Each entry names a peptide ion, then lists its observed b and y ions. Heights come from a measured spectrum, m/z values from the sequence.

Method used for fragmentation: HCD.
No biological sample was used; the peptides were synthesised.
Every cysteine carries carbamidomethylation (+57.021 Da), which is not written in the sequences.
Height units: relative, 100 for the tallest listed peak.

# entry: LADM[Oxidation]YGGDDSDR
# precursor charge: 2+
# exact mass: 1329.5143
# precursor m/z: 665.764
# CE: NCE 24
• 175.119 Th, 8 [y1]
• 185.128 Th, 16 [b2]
• 290.146 Th, 3 [y2]
• 300.155 Th, 19 [b3]
• 377.178 Th, 10 [y3]
• 442.673 Th, 1 [y8++]
• 447.191 Th, 20 [b4]
• 492.205 Th, 11 [y4]
• 516.190 Th, 16 [y9++]
• 573.704 Th, 55 [y10++]
• 607.232 Th, 5 [y5]
• 609.222 Th, 24 [y11++]
• 610.254 Th, 16 [b5]
• 664.253 Th, 25 [y6]
• 667.276 Th, 4 [b6]
• 721.275 Th, 100 [y7]
• 724.297 Th, 1 [b7]
• 839.324 Th, 3 [b8]
• 884.338 Th, 71 [y8]
• 954.351 Th, 2 [b9]
• 1031.373 Th, 15 [y9]
• 1041.383 Th, 1 [b10]
• 1146.400 Th, 32 [y10]
• 1156.410 Th, 3 [b11]
• 1217.438 Th, 10 [y11]
END

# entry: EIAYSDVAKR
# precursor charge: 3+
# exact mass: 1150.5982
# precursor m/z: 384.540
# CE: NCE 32
• 175.119 Th, 55 [y1]
• 237.163 Th, 9 [y4++]
• 243.134 Th, 2 [b2]
• 294.677 Th, 7 [y5++]
• 303.214 Th, 8 [y2]
• 338.193 Th, 29 [y6++]
• 374.251 Th, 35 [y3]
• 419.725 Th, 16 [y7++]
• 455.243 Th, 6 [y8++]
• 473.319 Th, 48 [y4]
• 588.346 Th, 36 [y5]
• 675.378 Th, 100 [y6]
• 838.442 Th, 8 [y7]
• 909.479 Th, 1 [y8]
END

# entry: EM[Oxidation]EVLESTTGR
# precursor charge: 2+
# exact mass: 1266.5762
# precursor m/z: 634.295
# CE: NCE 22
• 232.140 Th, 7 [y2]
• 277.085 Th, 21 [b2]
• 333.188 Th, 10 [y3]
• 406.128 Th, 12 [b3]
• 434.236 Th, 14 [y4]
• 505.196 Th, 17 [b4]
• 521.268 Th, 59 [y5]
• 618.280 Th, 15 [b5]
• 650.310 Th, 92 [y6]
• 747.323 Th, 7 [b6]
• 763.394 Th, 100 [y7]
• 862.463 Th, 23 [y8]
• 991.505 Th, 29 [y9]
END

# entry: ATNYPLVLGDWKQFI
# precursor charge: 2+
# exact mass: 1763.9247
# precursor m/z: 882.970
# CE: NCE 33
• 132.102 Th, 18 [y1]
• 173.092 Th, 13 [b2]
• 279.170 Th, 34 [y2]
• 287.135 Th, 100 [b3]
• 407.229 Th, 23 [y3]
• 450.198 Th, 38 [b4]
• 535.324 Th, 61 [y4]
• 658.374 Th, 21 [y11++]
• 721.403 Th, 30 [y5]
• 893.452 Th, 44 [y7]
• 1006.536 Th, 47 [y8]
• 1105.604 Th, 20 [y9]
• 1315.741 Th, 73 [y11]
END

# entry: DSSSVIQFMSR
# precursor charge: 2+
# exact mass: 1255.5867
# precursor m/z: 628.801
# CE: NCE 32
• 175.119 Th, 31 [y1]
• 203.066 Th, 18 [b2]
• 262.151 Th, 12 [y2]
• 377.130 Th, 4 [b4]
• 393.191 Th, 10 [y3]
• 540.260 Th, 31 [y4]
• 668.318 Th, 58 [y5]
• 781.403 Th, 100 [y6]
• 880.471 Th, 25 [y7]
• 967.503 Th, 25 [y8]
• 1054.535 Th, 11 [y9]
END

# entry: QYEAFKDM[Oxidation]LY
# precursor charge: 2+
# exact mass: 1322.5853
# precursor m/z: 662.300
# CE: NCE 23
• 182.081 Th, 94 [y1]
• 292.129 Th, 48 [b2]
• 295.165 Th, 31 [y2]
• 421.172 Th, 29 [b3]
• 442.201 Th, 9 [y3]
• 492.209 Th, 12 [b4]
• 515.221 Th, 12 [b8++]
• 571.763 Th, 34 [b9++]
• 598.271 Th, 7 [y9++]
• 639.277 Th, 14 [b5]
• 685.323 Th, 75 [y5]
• 832.391 Th, 100 [y6]
• 903.428 Th, 91 [y7]
• 1029.435 Th, 8 [b8]
• 1032.471 Th, 96 [y8]
• 1195.534 Th, 9 [y9]
END

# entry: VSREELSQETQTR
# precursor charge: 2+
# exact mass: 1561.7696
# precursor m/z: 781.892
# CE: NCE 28
• 175.119 Th, 60 [y1]
• 276.167 Th, 19 [y2]
• 343.209 Th, 41 [b3]
• 404.225 Th, 8 [y3]
• 472.251 Th, 23 [b4]
• 505.273 Th, 100 [y4]
• 580.283 Th, 5 [b10++]
• 601.294 Th, 59 [b5]
• 634.315 Th, 26 [y5]
• 644.312 Th, 5 [b11++]
• 688.842 Th, 18 [y11++]
• 714.378 Th, 33 [b6]
• 732.358 Th, 24 [y12++]
• 762.374 Th, 24 [y6]
• 801.410 Th, 9 [b7]
• 849.406 Th, 91 [y7]
• 929.469 Th, 25 [b8]
• 962.490 Th, 92 [y8]
• 1058.511 Th, 86 [b9]
• 1091.533 Th, 47 [y9]
• 1159.559 Th, 25 [b10]
• 1220.575 Th, 65 [y10]
• 1287.618 Th, 31 [b11]
• 1388.665 Th, 43 [b12]
END

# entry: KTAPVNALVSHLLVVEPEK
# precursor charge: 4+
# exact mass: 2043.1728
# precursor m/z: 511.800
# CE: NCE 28
• 147.113 Th, 31 [y1]
• 187.108 Th, 29 [y3++]
• 249.158 Th, 8 [b5++]
• 301.187 Th, 21 [b3]
• 306.179 Th, 14 [b6++]
• 341.698 Th, 20 [b7++]
• 373.208 Th, 70 [y3]
• 398.240 Th, 47 [b4]
• 497.308 Th, 37 [b5]
• 502.251 Th, 28 [y4]
• 532.311 Th, 31 [y9++]
• 559.819 Th, 5 [b11++]
• 575.827 Th, 37 [y10++]
• 601.319 Th, 29 [y5]
• 611.351 Th, 55 [b6]
• 616.362 Th, 44 [b12++]
• 625.361 Th, 100 [y11++]
• 672.904 Th, 14 [b13++]
• 681.903 Th, 71 [y12++]
• 682.388 Th, 85 [b7]
• 700.388 Th, 27 [y6]
• 717.422 Th, 46 [y13++]
• 774.443 Th, 22 [y14++]
• 795.472 Th, 7 [b8]
• 813.472 Th, 29 [y7]
• 836.493 Th, 7 [b16++]
• 926.556 Th, 14 [y8]
END